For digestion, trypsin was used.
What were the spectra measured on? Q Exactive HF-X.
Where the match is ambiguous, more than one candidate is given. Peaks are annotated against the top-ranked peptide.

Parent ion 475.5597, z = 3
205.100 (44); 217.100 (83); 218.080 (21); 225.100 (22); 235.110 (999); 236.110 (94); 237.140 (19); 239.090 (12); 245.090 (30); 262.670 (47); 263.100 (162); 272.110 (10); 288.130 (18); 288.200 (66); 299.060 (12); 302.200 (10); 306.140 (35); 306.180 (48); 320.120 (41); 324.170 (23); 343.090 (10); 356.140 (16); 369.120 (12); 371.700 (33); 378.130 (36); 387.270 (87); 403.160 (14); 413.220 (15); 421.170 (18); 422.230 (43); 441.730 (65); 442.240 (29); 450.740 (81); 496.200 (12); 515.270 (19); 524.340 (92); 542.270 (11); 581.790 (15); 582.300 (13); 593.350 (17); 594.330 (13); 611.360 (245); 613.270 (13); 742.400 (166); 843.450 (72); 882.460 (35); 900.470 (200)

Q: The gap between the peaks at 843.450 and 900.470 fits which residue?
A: The residue matching the gap of 57.020 is glycine (G), residue mass 57.021.

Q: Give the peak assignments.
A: y2 288.200, y3 387.270, y4 524.340, y4^2+ 262.670, y5 611.360, y5^2+ 306.180, y6 742.400, y6^2+ 371.700, y7 843.450, y7^2+ 422.230, y8 900.470, y8^2+ 450.740, y10^2+ 581.790, b2 263.100, b3 378.130, y5-H2O 593.350, y5-NH3 594.330, y7-H2O^2+ 413.220, y8-H2O 882.460, y8-H2O^2+ 441.730, y9-H2O^2+ 515.270, b2-H2O 245.090, a2 235.110, int SH 225.100, int MSH 356.140, int DFGT 421.170

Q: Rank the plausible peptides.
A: DFDFGTMSHVIR (almost certain, 99%)

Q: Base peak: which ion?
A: Identity of m/z 235.110: a2 - the first 2 residues (DF), charge 1+, minus CO.

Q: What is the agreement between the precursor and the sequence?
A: The computed m/z is 475.5591; the error is therefore +1.3 ppm.